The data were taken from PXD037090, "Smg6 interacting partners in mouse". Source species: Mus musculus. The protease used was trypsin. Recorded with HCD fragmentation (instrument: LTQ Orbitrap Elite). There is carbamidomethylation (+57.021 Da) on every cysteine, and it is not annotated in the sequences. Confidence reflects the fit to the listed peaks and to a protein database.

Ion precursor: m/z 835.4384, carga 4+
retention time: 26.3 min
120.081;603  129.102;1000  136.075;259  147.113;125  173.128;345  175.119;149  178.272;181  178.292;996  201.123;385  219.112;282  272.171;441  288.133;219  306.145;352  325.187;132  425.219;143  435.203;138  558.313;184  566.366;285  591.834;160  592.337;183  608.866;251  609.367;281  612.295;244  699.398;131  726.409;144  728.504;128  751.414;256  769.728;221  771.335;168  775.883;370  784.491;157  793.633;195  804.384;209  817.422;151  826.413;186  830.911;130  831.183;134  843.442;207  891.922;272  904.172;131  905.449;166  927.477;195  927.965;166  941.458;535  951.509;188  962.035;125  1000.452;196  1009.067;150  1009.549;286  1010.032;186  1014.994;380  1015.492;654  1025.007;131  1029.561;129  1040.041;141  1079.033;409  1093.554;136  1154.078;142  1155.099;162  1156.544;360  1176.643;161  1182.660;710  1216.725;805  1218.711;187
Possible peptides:
#1 ASEPAGGPRREDIVDTMVFKPSDVLLVHFR (prob. 0.90)
Calculated mass: 3337.7241 Da | Error: +0.1 ppm | Intensity explained: 31% | Bond coverage: 10 of 29 | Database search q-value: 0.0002 | Protein match: Ataxin-2-like protein (Atxn2l, Q7TQH0)
Annotated peaks:
120.081;603[imm F]  129.102;1000[n/a]  136.075;259[n/a]  147.113;125[n/a]  173.128;345[n/a]  175.119;149[y1]  178.272;181[n/a]  178.292;996[n/a]  201.123;385[n/a]  219.112;282[n/a]  272.171;441[n/a]  288.133;219[n/a]  306.145;352[n/a]  325.187;132[n/a]  425.219;143[n/a]  435.203;138[n/a]  558.313;184[y4]  566.366;285[n/a]  591.834;160[y10 2+]  592.337;183[y10 2+ isotope]  608.866;251[n/a]  609.367;281[n/a]  612.295;244[b12 2+]  699.398;131[n/a]  726.409;144[n/a]  728.504;128[n/a]  751.414;256[n/a]  769.728;221[n/a]  771.335;168[n/a]  775.883;370[b15 2+]  784.491;157[y6]  793.633;195[n/a]  804.384;209[n/a]  817.422;151[n/a]  826.413;186[b16 2+]  830.911;130[n/a]  831.183;134[parent-NH3 4+]  843.442;207[n/a]  891.922;272[b17 2+]  904.172;131[n/a]  905.449;166[n/a]  927.477;195[n/a]  927.965;166[n/a]  941.458;535[b18 2+]  951.509;188[n/a]  962.035;125[n/a]  1000.452;196[n/a]  1009.067;150[n/a]  1009.549;286[n/a]  1010.032;186[n/a]  1014.994;380[b19 2+]  1015.492;654[b19 2+ isotope]  1025.007;131[n/a]  1029.561;129[n/a]  1040.041;141[n/a]  1079.033;409[b20 2+]  1093.554;136[n/a]  1154.078;142[n/a]  1155.099;162[n/a]  1156.544;360[n/a]  1176.643;161[n/a]  1182.660;710[y10]  1216.725;805[n/a]  1218.711;187[n/a]